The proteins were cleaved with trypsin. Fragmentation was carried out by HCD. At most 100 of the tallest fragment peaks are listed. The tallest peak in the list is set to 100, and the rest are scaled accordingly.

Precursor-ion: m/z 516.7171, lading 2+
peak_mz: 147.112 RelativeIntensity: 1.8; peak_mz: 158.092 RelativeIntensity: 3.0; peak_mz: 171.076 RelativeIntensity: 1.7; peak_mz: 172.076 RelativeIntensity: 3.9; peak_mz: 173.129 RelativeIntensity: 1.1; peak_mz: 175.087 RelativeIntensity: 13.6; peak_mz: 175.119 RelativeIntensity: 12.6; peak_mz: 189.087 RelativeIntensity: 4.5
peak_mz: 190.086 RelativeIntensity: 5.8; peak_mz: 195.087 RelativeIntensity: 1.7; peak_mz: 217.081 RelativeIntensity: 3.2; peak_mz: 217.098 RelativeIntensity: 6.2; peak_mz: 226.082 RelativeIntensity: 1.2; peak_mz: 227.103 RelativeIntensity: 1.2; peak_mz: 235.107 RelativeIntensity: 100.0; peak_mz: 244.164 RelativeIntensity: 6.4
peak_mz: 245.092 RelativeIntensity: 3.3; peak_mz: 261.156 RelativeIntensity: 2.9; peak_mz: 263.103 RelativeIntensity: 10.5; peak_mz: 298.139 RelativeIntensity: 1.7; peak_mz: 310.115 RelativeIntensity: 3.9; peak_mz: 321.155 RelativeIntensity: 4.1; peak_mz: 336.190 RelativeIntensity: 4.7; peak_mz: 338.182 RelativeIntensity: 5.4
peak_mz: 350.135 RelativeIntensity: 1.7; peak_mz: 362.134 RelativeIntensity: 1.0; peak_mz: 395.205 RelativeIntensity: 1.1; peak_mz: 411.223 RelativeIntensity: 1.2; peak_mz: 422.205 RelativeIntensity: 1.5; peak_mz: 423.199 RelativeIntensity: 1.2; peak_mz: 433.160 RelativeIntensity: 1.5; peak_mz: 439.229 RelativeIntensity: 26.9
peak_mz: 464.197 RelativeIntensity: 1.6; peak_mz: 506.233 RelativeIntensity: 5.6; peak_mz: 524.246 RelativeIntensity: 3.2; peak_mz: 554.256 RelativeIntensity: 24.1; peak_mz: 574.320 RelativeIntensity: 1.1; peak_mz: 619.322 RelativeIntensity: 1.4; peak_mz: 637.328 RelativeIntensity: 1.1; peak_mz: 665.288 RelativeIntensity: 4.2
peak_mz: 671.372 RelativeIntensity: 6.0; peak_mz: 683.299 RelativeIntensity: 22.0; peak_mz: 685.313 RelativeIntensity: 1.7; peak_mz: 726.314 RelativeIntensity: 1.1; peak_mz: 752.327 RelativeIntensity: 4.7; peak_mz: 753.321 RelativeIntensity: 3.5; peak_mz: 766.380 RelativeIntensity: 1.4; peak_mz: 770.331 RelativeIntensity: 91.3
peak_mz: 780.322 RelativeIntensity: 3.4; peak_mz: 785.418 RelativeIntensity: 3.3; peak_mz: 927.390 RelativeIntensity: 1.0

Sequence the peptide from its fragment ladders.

Precursor (2+) at m/z 516.7171: neutral mass 1031.420 Da.

y series, reading in from the C-terminus, initial value water plus a proton (19.018):
y1 175.119: +156.101 = R
y2 338.182: +163.063 = Y
y3 439.229: +101.047 = T
y4 554.256: +115.027 = D
y5 683.299: +129.043 = E
y6 770.331: +87.032 = S
Final y -> MH+: 262.10 = a gap that could be D + F, or M + M

b series from the N-terminal end, starting value H+ (1.007):
b2 263.103: +262.096 = a gap that could be D + F, or M + M
b3 350.135: +87.032 = S

Sequence with mass gaps: (262.096 Da)SEDTYR.

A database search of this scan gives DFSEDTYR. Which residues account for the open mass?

DF accounts for the 262.096 gap (calc. 262.095).
The whole peptide comes to 1031.420 Da, against 1031.420 measured.

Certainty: confident
Assigned peaks: 235.107 -> a2, 770.331 -> y6, 439.229 -> y3, 554.256 -> y4, 683.299 -> y5, 175.119 -> y1, 263.103 -> b2, 338.182 -> y2, 752.327 -> y6-18, 189.087 -> int(SE-28), 665.288 -> y5-18, 321.155 -> y2-17, 245.092 -> b2-18, 217.081 -> int(SE), 158.092 -> y1-17, 350.135 -> b3, 422.205 -> y3-17